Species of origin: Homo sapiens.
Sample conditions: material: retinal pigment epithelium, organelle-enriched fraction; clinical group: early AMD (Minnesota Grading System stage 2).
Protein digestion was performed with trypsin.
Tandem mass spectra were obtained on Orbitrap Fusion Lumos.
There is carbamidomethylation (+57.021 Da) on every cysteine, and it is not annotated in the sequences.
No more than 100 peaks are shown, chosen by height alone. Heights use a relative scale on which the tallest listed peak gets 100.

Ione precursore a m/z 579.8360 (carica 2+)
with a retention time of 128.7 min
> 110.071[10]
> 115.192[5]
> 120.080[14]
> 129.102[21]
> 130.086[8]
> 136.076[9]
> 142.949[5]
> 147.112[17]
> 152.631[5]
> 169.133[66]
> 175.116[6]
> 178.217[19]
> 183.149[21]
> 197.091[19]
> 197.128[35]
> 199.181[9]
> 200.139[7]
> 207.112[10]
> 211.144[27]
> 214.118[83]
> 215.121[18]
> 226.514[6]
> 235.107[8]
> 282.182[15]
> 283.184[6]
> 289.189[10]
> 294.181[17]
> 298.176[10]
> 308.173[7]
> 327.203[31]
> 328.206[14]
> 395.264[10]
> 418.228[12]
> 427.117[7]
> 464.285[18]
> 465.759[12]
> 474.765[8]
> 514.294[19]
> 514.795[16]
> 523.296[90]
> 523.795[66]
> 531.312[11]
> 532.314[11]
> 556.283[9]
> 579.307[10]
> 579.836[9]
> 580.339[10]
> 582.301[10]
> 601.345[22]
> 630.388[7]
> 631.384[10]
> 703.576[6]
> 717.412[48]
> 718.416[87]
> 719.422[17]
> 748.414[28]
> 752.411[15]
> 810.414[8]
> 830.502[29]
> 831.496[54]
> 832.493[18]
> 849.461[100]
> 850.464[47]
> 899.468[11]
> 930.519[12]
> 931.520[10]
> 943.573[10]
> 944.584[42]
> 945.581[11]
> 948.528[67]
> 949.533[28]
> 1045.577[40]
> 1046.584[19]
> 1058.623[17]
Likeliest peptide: IPVTFHGLFK
Probability correct: 0.99
Other candidates: none in contention
Modified residues: none
Theoretical neutral mass: 1157.6597 Da
Error: -2.0 ppm
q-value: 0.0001
Precursor neutral mass: 1157.657 Da
Specificity: one end was not made by the enzyme
Identified fragments:
H immonium	110.07
F immonium	120.08
y1-H2O	129.10
y1-NH3	130.09
y1	147.11
int. PV-CO	169.13
a2	183.15
int. PV	197.13
b2	211.14
y2	294.18
int. PVT	298.18
int. HGL	308.17
y4	464.29
y8-H2O++	465.76
y8++	474.77
y9-H2O++	514.29
y9-H2O++ M+1	514.80
y9++	523.30
y9++ M+1	523.80
parent++	579.84
parent++ M+1	580.34
int. PVTFH	582.30
y5	601.35
y6	748.41
b7	752.41
y7	849.46
y7 M+1	850.46
y8-H2O	930.52
y8-H2O M+1	931.52
y8	948.53
y8 M+1	949.53
y9	1045.58
y9 M+1	1046.58